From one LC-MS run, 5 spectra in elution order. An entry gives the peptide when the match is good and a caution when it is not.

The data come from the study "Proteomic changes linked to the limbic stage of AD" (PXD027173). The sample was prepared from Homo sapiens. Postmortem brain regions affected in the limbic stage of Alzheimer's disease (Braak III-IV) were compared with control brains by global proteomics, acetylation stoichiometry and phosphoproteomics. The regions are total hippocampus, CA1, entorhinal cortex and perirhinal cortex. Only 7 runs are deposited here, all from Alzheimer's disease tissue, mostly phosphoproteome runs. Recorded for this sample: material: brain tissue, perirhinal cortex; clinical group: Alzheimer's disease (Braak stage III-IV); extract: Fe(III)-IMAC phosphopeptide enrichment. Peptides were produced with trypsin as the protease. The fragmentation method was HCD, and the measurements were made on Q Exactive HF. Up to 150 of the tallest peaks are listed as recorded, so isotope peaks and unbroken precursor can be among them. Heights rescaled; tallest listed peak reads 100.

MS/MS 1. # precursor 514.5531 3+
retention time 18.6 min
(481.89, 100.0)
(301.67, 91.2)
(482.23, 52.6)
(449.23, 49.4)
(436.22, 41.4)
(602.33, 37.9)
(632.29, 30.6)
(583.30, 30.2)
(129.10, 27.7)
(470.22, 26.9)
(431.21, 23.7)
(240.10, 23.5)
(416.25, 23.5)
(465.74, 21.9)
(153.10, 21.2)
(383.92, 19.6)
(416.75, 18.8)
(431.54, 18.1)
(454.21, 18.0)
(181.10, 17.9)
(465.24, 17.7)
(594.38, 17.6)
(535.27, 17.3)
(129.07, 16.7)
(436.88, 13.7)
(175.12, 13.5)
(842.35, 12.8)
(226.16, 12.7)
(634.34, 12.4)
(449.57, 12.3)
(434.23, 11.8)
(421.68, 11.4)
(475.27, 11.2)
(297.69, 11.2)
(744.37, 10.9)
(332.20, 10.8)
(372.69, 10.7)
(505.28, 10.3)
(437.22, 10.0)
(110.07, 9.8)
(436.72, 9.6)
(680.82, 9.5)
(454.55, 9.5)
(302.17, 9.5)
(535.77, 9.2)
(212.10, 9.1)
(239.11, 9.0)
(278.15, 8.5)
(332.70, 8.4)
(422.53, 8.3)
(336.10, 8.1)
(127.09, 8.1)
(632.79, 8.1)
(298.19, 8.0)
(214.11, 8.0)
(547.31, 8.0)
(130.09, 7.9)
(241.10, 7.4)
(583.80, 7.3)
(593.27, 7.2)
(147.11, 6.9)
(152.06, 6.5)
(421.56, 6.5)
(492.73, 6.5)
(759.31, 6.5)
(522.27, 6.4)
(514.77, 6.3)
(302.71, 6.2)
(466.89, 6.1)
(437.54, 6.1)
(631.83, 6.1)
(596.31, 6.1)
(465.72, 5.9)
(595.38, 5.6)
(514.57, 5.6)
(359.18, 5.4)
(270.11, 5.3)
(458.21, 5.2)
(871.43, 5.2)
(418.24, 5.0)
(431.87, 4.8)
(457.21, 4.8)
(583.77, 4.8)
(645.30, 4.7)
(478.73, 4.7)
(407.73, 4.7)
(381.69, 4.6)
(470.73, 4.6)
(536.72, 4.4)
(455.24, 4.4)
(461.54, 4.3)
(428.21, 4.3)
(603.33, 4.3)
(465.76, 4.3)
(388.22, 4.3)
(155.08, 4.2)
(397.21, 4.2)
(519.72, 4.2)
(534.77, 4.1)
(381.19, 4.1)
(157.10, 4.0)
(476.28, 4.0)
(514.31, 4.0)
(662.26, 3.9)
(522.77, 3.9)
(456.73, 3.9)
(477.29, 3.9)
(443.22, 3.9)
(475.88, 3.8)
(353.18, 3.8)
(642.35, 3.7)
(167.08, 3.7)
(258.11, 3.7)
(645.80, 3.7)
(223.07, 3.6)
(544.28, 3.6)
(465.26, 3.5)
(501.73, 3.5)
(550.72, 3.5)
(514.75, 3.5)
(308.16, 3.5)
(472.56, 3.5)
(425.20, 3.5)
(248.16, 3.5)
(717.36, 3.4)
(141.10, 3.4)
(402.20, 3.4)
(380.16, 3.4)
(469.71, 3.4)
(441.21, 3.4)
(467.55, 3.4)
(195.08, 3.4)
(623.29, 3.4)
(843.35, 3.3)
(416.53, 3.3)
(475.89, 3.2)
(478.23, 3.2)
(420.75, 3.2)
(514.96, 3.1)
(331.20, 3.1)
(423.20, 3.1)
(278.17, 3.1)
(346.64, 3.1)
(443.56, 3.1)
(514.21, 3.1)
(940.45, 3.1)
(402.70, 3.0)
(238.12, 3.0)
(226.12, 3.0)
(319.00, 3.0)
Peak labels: 175.12 y1, 181.10 b2-H3PO4, 270.11 internal-PGD, 278.15 b3-H3PO4, 301.67 y5++, 302.17 y5++ isotope, 359.18 y6++, 418.24 y3, 421.68 b8-H3PO4++, 436.22 y8++, 436.72 y8++ isotope, 454.21 y12+++, 454.55 y12+++ isotope, 470.73 y9-H3PO4++, 481.89 parent-H3PO4+++, 482.23 parent-H3PO4+++ isotope, 505.28 y4, 519.72 y9++, 534.77 y10-H3PO4++, 583.30 y11-H3PO4++, 583.77 y10++, 583.80 y11-H3PO4++ isotope, 602.33 y5, 603.33 y5 isotope, 623.29 y11-H2O++, 631.83 y12-H3PO4++, 632.29 y11++, 632.79 y11++ isotope, 662.26 internal-PKS(ph)PGD, 680.82 y12++, 717.36 y6, 842.35 b8-H3PO4, 843.35 b8-H3PO4 isotope, 871.43 y8, 940.45 y9-H3PO4
Suggested sequence: T(ph)PPKS(ph)PGDPSKDR (confidence 99%)

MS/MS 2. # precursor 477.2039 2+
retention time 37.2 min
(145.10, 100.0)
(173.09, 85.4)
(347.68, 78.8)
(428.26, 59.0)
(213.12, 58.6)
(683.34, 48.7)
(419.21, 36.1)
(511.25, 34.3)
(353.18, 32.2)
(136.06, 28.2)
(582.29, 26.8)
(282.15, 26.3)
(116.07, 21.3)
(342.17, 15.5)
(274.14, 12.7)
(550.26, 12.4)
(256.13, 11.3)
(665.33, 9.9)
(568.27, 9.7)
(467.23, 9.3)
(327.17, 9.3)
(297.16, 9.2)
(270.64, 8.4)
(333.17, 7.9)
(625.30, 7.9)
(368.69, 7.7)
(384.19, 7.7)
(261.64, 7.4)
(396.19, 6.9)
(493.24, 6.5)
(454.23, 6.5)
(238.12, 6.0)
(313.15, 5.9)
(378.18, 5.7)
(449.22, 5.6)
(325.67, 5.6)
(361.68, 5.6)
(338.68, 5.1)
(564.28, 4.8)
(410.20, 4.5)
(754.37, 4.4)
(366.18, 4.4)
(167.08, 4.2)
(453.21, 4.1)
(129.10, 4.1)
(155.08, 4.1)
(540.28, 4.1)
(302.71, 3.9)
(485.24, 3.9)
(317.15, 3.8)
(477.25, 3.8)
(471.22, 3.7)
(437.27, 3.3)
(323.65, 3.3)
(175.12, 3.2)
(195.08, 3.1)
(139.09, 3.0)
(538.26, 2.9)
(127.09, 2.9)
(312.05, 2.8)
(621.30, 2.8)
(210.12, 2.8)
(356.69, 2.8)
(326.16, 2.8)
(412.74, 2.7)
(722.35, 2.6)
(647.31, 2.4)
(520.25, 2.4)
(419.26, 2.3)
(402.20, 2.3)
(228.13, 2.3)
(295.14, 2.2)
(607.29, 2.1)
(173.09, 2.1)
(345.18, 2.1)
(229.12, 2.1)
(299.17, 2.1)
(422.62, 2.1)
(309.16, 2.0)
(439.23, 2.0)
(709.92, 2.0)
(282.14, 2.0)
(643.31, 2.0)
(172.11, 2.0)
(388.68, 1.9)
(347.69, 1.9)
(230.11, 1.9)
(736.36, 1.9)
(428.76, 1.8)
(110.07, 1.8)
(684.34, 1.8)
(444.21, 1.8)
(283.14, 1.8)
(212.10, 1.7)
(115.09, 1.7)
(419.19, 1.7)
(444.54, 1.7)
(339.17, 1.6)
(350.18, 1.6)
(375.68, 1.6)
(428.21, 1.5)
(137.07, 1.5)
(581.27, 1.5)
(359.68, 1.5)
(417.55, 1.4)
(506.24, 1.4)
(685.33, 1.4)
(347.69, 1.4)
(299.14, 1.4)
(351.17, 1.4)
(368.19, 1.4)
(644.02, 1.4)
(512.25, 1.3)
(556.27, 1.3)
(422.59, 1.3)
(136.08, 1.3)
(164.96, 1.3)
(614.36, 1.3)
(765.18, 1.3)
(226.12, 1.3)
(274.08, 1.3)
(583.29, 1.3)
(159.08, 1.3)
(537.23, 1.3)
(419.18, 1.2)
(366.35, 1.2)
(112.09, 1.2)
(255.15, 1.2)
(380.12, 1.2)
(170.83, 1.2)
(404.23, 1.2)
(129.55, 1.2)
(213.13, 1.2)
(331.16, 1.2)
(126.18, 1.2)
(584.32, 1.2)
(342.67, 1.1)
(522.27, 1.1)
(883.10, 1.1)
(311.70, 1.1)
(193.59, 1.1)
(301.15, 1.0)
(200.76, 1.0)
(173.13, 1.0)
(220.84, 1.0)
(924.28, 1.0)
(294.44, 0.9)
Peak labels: 116.07 y1, 145.10 a2, 155.08 b2-H2O, 159.08 internal-GT, 173.09 b2, 212.10 internal-TAG-H2O, 213.12 y2, 230.11 internal-TAG, 256.13 b3-H2O, 274.14 b3, 282.15 y3-H3PO4, 301.15 internal-ATAG, 327.17 b4-H2O, 331.16 internal-TAGT, 345.18 b4, 353.18 y4-H3PO4, 380.12 y3, 384.19 b5-H2O, 402.20 b5, 428.21 parent-H3PO4++, 454.23 y5-H3PO4, 485.24 b6-H2O, 511.25 y6-H3PO4, 512.25 y6-H3PO4 isotope, 556.27 b7-H2O, 582.29 y7-H3PO4, 583.29 y7-H3PO4 isotope, 643.31 b8-H3PO4, 683.34 y8-H3PO4, 684.34 y8-H3PO4 isotope, 754.37 y9-H3PO4
Suggested sequence: TATAGTAS(ph)PP (confidence 98%)

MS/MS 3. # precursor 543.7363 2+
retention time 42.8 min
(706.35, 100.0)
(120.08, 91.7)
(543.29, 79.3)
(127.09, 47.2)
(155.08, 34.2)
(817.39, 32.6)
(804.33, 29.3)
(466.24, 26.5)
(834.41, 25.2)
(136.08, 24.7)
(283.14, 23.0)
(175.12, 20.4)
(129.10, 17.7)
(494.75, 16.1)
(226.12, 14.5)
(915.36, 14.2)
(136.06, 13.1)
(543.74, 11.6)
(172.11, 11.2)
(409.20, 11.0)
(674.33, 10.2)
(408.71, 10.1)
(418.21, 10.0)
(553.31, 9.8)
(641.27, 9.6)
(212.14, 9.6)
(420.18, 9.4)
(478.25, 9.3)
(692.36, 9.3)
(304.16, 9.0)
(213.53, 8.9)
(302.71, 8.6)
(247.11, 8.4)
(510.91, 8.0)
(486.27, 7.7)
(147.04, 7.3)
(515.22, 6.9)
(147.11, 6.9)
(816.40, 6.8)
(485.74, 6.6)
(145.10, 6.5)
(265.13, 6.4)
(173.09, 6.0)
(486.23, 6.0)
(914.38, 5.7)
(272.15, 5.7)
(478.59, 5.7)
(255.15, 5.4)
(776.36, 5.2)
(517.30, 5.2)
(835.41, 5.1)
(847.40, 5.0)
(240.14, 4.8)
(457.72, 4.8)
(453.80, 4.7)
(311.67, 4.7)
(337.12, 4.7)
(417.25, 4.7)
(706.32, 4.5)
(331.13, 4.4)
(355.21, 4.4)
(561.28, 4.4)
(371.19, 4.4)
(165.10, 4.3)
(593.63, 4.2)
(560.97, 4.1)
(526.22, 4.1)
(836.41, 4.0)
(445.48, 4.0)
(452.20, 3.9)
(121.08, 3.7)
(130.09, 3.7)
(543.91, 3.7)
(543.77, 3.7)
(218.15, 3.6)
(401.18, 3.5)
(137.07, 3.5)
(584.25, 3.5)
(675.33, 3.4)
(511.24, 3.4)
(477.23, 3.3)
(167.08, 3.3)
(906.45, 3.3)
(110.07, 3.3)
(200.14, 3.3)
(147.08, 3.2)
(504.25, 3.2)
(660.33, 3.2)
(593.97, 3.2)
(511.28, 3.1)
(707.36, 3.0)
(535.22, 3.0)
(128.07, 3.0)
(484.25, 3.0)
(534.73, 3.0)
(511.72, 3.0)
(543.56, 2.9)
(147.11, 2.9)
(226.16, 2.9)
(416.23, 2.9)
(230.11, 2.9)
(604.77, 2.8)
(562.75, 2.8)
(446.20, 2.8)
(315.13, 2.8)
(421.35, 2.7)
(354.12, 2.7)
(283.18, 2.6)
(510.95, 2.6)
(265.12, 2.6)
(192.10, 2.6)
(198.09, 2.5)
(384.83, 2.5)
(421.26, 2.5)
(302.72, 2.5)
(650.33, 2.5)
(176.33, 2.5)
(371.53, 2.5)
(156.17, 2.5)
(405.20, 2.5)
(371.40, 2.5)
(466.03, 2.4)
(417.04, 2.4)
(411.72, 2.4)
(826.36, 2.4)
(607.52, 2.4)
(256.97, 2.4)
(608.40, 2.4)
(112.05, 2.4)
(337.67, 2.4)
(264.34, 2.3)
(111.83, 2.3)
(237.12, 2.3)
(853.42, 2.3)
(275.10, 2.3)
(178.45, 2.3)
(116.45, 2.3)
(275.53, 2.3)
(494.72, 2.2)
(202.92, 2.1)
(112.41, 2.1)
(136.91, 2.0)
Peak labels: 127.09 a2, 136.08 imm Y, 137.07 b2-H2O, 155.08 b2, 175.12 y1, 226.12 internal-PQ, 255.15 a3, 265.13 b3-H2O, 272.15 y5-H3PO4++, 283.14 b3, 304.16 y2, 417.25 y3, 418.21 a4, 446.20 b4, 466.24 y8-H3PO4++, 486.27 y4-H3PO4, 494.75 parent-H3PO4++, 515.22 y8++, 534.73 parent-H2O++, 535.22 parent-NH3++, 543.74 parent++, 584.25 y4, 641.27 y5, 706.35 y6-H3PO4, 707.36 y6-H3PO4 isotope, 804.33 y6, 834.41 y7-H3PO4, 914.38 y7-H2O, 915.36 y7-NH3
Suggested sequence: GPQYGS(ph)LER (confidence 99%)

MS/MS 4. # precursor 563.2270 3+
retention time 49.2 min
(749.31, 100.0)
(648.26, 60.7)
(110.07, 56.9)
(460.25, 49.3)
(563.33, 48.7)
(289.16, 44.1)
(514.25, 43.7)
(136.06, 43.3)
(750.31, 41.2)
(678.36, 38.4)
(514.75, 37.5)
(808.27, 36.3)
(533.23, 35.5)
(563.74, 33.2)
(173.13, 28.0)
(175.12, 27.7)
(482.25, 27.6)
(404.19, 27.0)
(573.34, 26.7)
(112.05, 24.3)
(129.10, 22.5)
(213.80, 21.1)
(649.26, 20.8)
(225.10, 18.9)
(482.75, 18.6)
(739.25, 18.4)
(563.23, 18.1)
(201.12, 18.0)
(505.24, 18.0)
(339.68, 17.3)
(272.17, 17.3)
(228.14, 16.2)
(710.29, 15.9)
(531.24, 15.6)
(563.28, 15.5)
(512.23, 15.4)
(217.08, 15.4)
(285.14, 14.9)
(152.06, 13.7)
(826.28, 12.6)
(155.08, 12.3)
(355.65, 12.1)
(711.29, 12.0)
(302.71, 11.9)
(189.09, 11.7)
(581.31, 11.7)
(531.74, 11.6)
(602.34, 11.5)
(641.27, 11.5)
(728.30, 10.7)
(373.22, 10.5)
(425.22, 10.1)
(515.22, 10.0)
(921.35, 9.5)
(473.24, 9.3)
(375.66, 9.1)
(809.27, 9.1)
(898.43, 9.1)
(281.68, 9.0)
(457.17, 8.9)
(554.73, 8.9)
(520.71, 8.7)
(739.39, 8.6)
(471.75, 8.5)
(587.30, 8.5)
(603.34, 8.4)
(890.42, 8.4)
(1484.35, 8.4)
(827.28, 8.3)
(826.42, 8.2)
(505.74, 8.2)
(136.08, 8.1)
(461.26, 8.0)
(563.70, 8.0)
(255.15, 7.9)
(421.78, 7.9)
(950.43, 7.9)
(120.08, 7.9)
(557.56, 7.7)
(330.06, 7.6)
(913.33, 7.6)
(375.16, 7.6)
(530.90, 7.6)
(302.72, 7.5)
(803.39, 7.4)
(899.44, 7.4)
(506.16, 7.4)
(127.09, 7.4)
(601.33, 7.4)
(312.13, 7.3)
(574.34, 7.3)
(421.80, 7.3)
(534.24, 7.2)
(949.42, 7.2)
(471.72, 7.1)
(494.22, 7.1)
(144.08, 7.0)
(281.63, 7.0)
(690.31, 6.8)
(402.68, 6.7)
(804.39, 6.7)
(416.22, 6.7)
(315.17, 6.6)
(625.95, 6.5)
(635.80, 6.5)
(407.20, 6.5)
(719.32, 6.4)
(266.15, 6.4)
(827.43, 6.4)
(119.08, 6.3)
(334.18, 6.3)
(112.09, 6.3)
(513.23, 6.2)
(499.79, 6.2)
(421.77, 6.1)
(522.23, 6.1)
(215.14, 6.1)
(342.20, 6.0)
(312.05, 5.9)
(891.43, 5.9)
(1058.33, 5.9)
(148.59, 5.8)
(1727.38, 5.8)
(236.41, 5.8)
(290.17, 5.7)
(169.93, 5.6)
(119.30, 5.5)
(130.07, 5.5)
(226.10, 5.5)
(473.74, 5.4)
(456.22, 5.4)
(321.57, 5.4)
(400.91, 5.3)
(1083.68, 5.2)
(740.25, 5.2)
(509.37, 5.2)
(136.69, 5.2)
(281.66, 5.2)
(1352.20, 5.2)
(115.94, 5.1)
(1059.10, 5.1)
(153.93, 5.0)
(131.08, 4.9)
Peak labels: 110.07 imm H, 112.09 imm R-NH3, 120.08 imm F, 175.12 y1, 285.14 b2, 289.16 y3, 290.17 y3 isotope, 375.16 y7++, 404.19 y4, 471.72 b9-H3PO4++, 512.23 b5-H3PO4, 513.23 b5-H3PO4 isotope, 515.22 y5-H2O, 520.71 b9++, 533.23 y5, 534.24 y5 isotope, 641.27 b6-H3PO4, 648.26 y6, 649.26 y6 isotope, 728.30 b7-H3PO4, 739.25 b6, 740.25 b6 isotope, 749.31 y7, 750.31 y7 isotope, 808.27 b7-H2O, 809.27 b7-H2O isotope, 826.28 b7, 827.28 b7 isotope, 921.35 b8-H2O, 949.42 y9, 950.43 y9 isotope
Suggested sequence: HFGS(ph)TESITDEDGGR (confidence 80%) / HFGST(ph)ESITDEDGGR (confidence 15%)
Positional isomers that this scan does not fully resolve.

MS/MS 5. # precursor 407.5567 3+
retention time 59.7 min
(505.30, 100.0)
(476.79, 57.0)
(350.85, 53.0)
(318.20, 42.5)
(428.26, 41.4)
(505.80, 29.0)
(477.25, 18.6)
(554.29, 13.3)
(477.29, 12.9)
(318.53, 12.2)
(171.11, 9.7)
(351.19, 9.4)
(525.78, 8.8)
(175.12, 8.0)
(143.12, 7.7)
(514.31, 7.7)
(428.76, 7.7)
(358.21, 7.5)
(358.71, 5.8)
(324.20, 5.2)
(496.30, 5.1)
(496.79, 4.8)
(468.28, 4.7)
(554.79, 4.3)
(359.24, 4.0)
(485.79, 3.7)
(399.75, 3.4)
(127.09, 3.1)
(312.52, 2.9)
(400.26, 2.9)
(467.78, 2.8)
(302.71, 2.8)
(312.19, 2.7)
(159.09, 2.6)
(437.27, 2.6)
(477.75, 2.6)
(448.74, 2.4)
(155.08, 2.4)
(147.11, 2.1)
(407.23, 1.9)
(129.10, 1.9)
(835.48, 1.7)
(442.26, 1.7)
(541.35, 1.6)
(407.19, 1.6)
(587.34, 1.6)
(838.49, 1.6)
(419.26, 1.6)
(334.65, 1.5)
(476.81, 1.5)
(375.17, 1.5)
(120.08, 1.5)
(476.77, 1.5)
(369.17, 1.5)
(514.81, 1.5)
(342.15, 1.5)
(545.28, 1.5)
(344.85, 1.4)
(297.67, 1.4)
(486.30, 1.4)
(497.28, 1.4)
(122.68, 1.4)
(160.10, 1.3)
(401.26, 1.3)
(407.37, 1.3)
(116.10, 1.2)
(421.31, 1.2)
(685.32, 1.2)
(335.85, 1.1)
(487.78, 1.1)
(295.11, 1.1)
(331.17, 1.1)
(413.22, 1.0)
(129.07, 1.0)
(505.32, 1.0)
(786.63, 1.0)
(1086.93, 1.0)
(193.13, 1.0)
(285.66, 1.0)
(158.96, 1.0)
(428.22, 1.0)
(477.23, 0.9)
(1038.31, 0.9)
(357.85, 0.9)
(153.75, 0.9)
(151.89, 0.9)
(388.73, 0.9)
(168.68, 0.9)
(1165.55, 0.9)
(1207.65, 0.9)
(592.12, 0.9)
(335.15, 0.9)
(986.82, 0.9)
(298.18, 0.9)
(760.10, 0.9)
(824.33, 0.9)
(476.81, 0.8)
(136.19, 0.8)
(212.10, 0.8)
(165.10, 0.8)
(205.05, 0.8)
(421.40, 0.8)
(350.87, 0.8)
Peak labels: 127.09 internal-GP-CO, 143.12 a2, 155.08 internal-GP, 171.11 b2, 175.12 y1, 212.10 internal-GPG, 350.85 y9+++, 351.19 y9+++ isotope, 359.24 y3, 399.75 y7-H3PO4++, 400.26 y7-H3PO4++ isotope, 428.26 y4-H2O, 448.74 y7++, 476.79 y9-H3PO4++, 477.25 y8++, 477.75 y8++ isotope, 505.30 y10-H3PO4++, 505.80 y10-H3PO4++ isotope, 525.78 y9++, 541.35 y5-H2O, 545.28 y10-H2O++, 554.29 y10++, 554.79 y10++ isotope
Suggested sequence: LGPGT(ph)RLSLAR (confidence 50%) / LGPGTRLS(ph)LAR (confidence 50%)
Positional isomers that this scan does not fully resolve.